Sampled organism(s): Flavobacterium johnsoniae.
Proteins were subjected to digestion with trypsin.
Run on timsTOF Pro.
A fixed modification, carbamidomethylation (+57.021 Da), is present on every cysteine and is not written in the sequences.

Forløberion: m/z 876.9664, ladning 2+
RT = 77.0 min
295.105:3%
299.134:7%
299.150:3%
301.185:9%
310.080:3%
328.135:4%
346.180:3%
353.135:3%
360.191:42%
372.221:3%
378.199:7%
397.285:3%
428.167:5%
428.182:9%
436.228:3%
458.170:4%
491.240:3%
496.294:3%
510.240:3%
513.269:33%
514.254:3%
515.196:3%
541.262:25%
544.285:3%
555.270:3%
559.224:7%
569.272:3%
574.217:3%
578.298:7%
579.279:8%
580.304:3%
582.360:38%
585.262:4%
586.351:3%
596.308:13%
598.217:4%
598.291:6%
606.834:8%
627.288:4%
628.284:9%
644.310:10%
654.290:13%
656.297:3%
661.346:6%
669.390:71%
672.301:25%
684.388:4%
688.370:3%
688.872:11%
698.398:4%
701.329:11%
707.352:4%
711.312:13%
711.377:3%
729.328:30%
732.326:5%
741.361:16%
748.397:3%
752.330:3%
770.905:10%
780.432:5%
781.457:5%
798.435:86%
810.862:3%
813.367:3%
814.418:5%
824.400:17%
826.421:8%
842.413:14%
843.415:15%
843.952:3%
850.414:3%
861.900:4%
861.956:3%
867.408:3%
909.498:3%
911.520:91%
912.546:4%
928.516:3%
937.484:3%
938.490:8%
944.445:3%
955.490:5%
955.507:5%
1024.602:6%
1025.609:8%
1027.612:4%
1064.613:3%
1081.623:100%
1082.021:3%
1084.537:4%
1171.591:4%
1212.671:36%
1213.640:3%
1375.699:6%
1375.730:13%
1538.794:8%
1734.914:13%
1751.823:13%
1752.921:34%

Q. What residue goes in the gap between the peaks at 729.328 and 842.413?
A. The difference is 113.085, which corresponds to leucine or isoleucine (L/I), residue mass 113.084.

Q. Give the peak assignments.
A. 301.185 is y3 +GPK, 372.221 is y4 +A, 582.360 is y6 +PI, 669.390 is y7 +S, 798.435 is y8 +E, 911.520 is y9 +L, 1024.602 is y10 +L, 1081.623 is y11 +G, 1212.671 is y12 +M, 606.834 is y12++, 1375.730 is y13 +Y, 688.370 is y13++, 1538.794 is y14 +Y, 378.199 is b3 +LTY, 541.262 is b4 +Y, 672.301 is b5 +M, 729.328 is b6 +G, 842.413 is b7 +L, 955.490 is b8 +L, 1084.537 is b9 +E, 780.432 is y8-H2O, 1064.613 is y11-NH3, 360.191 is b3-H2O, 654.290 is b5-H2O, 711.312 is b6-H2O, 824.400 is b7-H2O, 937.484 is b8-H2O, 513.269 is a4, 644.310 is a5, 701.329 is a6, 814.418 is a7, 1752.921 is prec, 428.182 is int. TYY, 458.170 is int. YYM, 515.196 is int. YYMG, 559.224 is int. TYYM, 843.415 is b7 M+1

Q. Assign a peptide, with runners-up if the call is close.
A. LTYYMGLLESPIAGPK (near certain)

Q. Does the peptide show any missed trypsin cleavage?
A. No missed cleavages.